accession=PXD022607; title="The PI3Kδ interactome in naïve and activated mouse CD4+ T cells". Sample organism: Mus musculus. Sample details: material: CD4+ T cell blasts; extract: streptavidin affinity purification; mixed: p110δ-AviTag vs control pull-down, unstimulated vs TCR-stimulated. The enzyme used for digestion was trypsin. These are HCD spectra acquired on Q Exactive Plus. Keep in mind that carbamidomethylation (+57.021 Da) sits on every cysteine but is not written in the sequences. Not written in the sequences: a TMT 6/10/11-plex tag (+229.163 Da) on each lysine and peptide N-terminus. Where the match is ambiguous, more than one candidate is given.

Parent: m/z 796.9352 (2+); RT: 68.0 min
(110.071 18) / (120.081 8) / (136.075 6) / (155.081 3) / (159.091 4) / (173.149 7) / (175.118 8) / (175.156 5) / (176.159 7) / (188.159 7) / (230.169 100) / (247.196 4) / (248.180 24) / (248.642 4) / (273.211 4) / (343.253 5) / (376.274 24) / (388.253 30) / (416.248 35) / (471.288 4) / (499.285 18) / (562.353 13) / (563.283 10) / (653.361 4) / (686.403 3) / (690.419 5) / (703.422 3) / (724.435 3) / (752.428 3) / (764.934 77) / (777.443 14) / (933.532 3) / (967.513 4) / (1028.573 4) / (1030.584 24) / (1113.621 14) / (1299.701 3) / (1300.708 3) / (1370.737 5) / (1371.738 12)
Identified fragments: y1 +K at 376.274 | y2 +W at 562.353 | y4 +SQ at 777.443 | y6 +GV at 933.532 | y7 +P at 1030.584 | b1 +W at 416.248 | b2 +M(ox) at 563.283 | y8-CH4SO at 1113.621 | b2-CH4SO at 499.285 | b4-CH4SO at 653.361 | b5-CH4SO at 752.428 | b7-CH4SO at 967.513 | a1 at 388.253 | parent-CH4SO^2 at 764.934 | immonium W at 159.091 | intact tag at 230.169
Peptide matches:
* WM(ox)PGVSQWK (99%)
Modified residues: oxidation on M2; Chemical formula: C69[13C]8H115N15[15N]2O17S; Calculated monoisotopic mass: 1591.8587 Da; Bond coverage: 6 of 8; Protein: RNA cytosine C(5)-methyltransferase NSUN2 (Nsun2, Q1HFZ0); Protein positions: 357-365; Protein's organism: Mus musculus; Precursor neutral mass: 1591.856 Da; Order not shown by the fragments: G4-V5, S6-Q7